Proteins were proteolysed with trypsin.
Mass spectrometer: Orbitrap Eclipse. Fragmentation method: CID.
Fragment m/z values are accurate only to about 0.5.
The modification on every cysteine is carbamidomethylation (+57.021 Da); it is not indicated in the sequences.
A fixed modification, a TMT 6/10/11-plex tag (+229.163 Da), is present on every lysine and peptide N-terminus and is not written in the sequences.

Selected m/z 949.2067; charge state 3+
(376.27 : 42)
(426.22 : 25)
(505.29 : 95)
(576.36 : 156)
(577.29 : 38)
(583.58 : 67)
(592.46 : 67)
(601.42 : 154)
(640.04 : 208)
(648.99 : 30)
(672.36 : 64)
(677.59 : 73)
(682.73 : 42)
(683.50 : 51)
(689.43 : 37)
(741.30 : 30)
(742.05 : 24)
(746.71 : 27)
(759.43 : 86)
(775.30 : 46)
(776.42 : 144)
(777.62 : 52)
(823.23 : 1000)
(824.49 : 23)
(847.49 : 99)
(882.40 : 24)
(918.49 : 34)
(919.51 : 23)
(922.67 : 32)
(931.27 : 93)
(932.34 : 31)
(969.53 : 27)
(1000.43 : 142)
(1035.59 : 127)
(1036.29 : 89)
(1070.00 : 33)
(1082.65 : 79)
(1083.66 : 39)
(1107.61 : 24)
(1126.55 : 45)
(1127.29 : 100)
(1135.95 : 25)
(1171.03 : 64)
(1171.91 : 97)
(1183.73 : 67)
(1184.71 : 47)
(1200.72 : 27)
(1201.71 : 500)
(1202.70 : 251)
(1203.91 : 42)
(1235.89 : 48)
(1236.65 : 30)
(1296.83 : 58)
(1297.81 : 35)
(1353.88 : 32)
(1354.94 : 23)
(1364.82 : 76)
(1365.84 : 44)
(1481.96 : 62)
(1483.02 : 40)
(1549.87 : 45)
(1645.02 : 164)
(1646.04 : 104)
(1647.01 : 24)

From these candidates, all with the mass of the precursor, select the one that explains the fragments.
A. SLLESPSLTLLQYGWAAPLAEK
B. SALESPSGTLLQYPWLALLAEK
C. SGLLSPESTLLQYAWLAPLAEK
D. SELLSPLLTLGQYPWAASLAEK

D, which is SELLSPLLTLGQYPWAASLAEK. Tally of matched b and y ions: 7 for A, 4 for B, 7 for C and 25 for D.

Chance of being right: 0.99
Ions assigned: 376.27 -> y1; 505.29 -> y2; 576.36 -> y3; 577.29 -> y3 iso1; 601.42 -> y9 2+; 677.59 -> b11 2+; 689.43 -> y4; 759.43 -> b5; 775.30 -> y12 2+; 776.42 -> y5; 777.62 -> y5 iso1; 823.23 -> b13 2+; 847.49 -> y6; 882.40 -> y14 2+; 918.49 -> y7; 919.51 -> y7 iso1; 969.53 -> b7; 1000.43 -> b16 2+; 1082.65 -> b8; 1083.66 -> b8 iso1; 1183.73 -> b9; 1200.72 -> y20 2+; 1201.71 -> y9; 1202.70 -> y9 iso1; 1235.89 -> b21 2+; 1296.83 -> b10; 1297.81 -> b10 iso1; 1353.88 -> b11; 1354.94 -> b11 iso1; 1364.82 -> y10; 1365.84 -> y10 iso1; 1481.96 -> b12; 1483.02 -> b12 iso1; 1549.87 -> y12; 1645.02 -> b13; 1646.04 -> b13 iso1